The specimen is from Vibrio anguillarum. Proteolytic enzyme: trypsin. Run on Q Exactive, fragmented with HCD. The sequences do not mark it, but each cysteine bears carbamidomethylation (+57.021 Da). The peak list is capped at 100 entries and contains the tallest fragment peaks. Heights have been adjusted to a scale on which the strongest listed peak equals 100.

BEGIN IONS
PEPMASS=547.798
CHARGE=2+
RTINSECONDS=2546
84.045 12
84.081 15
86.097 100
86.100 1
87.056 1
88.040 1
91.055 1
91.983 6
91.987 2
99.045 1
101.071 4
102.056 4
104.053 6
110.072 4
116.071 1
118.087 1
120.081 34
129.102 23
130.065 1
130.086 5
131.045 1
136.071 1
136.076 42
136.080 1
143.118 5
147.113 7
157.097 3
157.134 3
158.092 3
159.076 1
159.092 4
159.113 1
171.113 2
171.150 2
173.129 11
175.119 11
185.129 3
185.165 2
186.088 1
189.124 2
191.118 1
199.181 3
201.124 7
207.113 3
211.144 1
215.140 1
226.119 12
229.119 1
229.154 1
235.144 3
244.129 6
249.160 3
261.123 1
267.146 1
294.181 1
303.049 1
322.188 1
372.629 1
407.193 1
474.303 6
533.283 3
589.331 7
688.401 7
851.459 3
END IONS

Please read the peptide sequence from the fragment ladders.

The precursor is at m/z 547.798, its charge is 2+, and its neutral mass is 1093.581 Da.

y ladder, read from the C-terminal end, beginning with water plus a proton (19.018):
y1 175.119: +156.101 = R
y ion 474.303: +299.184 = a stretch that the mass alone does not identify
y ion 589.331: +115.028 = D
y ion 688.401: +99.070 = V
y ion 851.459: +163.058 = Y
How far from the last y ion to MH+? 243.13 = a gap, perhaps D + K, or R + S

b ladder (N-terminus first), start = proton (1.007):
b1 131.045: +130.038 = S with the terminal +43.01
b2 244.129: +113.084 = L/I
b3 407.193: +163.064 = Y

So far the sequence reads (+43.01)-SLYVD<299.184>R, with masses in place of the unread parts. Leu and Ile weigh the same, so both are written L.

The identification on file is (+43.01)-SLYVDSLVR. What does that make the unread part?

- SLV: calculated 299.185, observed 299.184
Calculated mass 1093.577 Da; observed 1093.581 Da.

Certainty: 90%
Identified fragments: 86.097 = imm(L/I); 88.040 = imm(D); 131.045 = b1; 136.076 = imm(Y); 158.092 = y1-17; 173.129 = internal SL-28; 175.119 = y1; 201.124 = internal SL; 226.119 = b2-18; 244.129 = b2; 407.193 = b3; 474.303 = y4; 589.331 = y5; 688.401 = y6; 851.459 = y7